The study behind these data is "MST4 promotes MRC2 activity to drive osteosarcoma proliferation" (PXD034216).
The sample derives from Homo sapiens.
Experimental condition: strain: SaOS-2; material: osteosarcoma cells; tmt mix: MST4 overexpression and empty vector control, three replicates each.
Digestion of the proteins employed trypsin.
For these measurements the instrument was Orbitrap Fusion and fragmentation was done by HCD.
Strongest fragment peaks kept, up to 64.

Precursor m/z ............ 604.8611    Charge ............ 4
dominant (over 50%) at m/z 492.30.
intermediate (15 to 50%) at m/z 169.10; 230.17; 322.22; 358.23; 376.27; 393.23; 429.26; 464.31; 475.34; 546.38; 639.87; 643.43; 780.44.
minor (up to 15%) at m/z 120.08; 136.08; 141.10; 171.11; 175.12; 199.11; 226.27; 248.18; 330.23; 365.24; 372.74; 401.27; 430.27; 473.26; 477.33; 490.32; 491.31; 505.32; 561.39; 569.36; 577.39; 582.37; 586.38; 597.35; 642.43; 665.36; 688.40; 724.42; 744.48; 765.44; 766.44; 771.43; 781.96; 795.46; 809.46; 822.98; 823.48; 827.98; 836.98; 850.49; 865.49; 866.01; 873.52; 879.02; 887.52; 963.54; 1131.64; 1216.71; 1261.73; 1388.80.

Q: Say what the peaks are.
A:
ion	m/z
y1	376.27
y2	475.34
y3	546.38
y4	643.43
y4^2	322.22
y5	744.48
y5^2	372.74
b1	358.23
b2	429.26
b4	597.35
b10^2	639.87
b11^2	688.40
b13^2	780.44
b14^2	836.98
b13-H2O^2	771.43
b14-H2O^2	827.98
a1	330.23
a2	401.27
a4	569.36
internal-AP-CO	141.10
internal-AP	169.10
internal-AV	171.11
internal-PT	199.11
cleaved tag	230.17

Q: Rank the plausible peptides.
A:
1. [+229.1629]-QAPAPTVIRDPPSITPAVK[+229.1629] (99%)

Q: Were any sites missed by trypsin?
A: 1, after R9.

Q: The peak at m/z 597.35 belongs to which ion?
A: Assignment for m/z 597.35: b4, i.e. the first 4 residues (QAPA), charge 1+.

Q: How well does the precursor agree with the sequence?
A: m/z (calc) = 604.8637; error = -4.2 ppm.